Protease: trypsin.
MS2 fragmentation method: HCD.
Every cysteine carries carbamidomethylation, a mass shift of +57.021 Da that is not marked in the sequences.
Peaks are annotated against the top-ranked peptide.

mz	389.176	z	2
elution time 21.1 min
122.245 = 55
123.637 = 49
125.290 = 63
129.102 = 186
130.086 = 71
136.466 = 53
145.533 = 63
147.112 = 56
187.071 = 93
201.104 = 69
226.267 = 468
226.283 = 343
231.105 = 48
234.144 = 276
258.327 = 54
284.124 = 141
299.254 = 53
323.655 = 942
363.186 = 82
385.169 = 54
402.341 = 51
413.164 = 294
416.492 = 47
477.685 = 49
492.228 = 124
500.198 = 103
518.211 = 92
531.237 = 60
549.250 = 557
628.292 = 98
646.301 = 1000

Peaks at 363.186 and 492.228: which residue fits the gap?
The distance between the peaks is 129.042, which fits the residue mass of glutamate (E), 129.043.

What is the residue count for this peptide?
7 residues in total.

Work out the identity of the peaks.
y1 at 147.112, y2 at 234.144, y3 at 363.186, y4 at 492.228, y5 at 549.250, y6 at 646.301, y6 2+ at 323.655, y1-H2O at 129.102, y1-NH3 at 130.086, y5-H2O at 531.237, y6-H2O at 628.292, a2 at 201.104, int(GE) at 187.071, int(PGE) at 284.124, int(PGEE) at 413.164, int(PGEES) at 500.198

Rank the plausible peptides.
MPGEESK
Probability: 0.99

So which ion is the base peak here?
m/z 646.301 is identified as y6, representing the last 6 residues (PGEESK), charge 1+.

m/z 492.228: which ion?
m/z 492.228 is labelled y4, which refers to the last 4 residues (EESK), charge 1+.

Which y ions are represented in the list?
y1, y2, y3, y4, y5 and y6.

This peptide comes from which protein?
DNA-directed RNA polymerase subunit beta C-terminal section (rpoB2, Q8HTL7, Chlamydomonas reinhardtii), residues 579 to 585.